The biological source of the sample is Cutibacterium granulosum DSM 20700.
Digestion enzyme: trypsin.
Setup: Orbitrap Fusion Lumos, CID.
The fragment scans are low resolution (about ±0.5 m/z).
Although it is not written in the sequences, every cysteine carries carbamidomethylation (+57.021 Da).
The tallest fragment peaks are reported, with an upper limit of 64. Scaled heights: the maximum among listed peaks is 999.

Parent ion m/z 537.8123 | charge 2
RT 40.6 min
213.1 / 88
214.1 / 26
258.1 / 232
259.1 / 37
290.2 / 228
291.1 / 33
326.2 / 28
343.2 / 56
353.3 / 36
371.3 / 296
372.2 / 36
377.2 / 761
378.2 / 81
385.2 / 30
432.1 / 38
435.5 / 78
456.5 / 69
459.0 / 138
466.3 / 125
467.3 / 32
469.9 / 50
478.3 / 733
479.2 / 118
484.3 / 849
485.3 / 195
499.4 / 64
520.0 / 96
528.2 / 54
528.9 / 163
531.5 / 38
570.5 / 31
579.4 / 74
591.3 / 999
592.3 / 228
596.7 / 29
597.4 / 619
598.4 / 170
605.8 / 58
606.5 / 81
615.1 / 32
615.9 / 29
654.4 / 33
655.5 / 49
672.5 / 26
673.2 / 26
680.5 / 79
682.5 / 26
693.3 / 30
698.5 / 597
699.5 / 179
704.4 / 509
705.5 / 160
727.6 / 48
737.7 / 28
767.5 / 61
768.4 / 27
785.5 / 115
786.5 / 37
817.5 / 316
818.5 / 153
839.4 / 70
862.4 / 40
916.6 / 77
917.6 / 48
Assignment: SAVLLITSDR
Reliability: very strong, 99%
Modified residues: none | Calculated mass: 1073.6081 Da | Error: +1.8 ppm | Protein: ATP synthase gamma chain (atpG, A0A9X5LUV8) | Observed mass: 1073.610 Da | Order taken from the database: S1-A2, D9-R10
Assigned peaks: y2 (290.2), y3 (377.2), y4 (478.3), y5 (591.3), y6 (704.4), y7 (817.5), y8 (916.6), y8++ (459.0), b3 (258.1), b4 (371.3), b5 (484.3), b6 (597.4), b7 (698.5), b8 (785.5), b4-H2O (353.3), b5-H2O (466.3), b6-H2O (579.4), b7-H2O (680.5), b8-H2O (767.5), a4 (343.2), p-H2O++ (528.9), b4 iso1 (372.2), y3 iso1 (378.2), b5-H2O iso1 (467.3), y4 iso1 (479.2), b5 iso1 (485.3), y5 iso1 (592.3), b6 iso1 (598.4), b7 iso1 (699.5), y6 iso1 (705.5), b8-H2O iso1 (768.4), b8 iso1 (786.5), y7 iso1 (818.5), y8 iso1 (917.6)